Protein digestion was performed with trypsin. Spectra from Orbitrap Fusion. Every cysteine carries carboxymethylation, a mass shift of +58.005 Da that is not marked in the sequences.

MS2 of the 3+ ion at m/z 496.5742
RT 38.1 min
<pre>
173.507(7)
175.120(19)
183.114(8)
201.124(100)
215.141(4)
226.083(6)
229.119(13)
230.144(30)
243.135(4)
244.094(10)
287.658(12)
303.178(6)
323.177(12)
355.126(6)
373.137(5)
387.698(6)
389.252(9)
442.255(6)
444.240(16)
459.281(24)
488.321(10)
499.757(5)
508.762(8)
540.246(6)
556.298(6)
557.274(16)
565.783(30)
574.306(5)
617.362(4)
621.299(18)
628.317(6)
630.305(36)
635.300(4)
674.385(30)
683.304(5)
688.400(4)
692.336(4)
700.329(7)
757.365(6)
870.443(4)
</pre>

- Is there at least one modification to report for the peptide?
  No, nothing to report.

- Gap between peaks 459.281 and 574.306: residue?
  Subtraction gives 115.025, which matches the residue mass of aspartate (D) (115.027).

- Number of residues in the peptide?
  Number of residues: 12.

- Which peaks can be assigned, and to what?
  y1 = 175.120 | a2 = 201.124 | LE-CO internal = 215.141 | EN-H2O internal = 226.083 | b2 = 229.119 | y3^2 = 230.144 | LE internal = 243.135 | EN internal = 244.094 | y4^2 = 287.658 | y5^2 = 323.177 | ENE-H2O internal = 355.126 | ENE internal = 373.137 | y6^2 = 387.698 | y3-NH3 = 442.255 | y7^2 = 444.240 | y3 = 459.281 | y8-H2O^2 = 499.757 | y8^2 = 508.762 | y4-H2O = 556.298 | y9^2 = 565.783 | y4 = 574.306 | y10-H2O^2 = 621.299 | y5-NH3 = 628.317 | y10^2 = 630.305 | y6-NH3 = 757.365 | y7-NH3 = 870.443

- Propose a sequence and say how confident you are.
  DLENELEADQRR
ID confidence: 0.99
Other contenders: none

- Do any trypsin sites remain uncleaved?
  n = 1; after R11.

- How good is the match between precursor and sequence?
  The error is -0.3 ppm, given a calculated m/z of 496.5743.

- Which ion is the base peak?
  The peak at m/z 201.124 comes from a2, that is, the first 2 residues (DL), charge 1+, minus CO.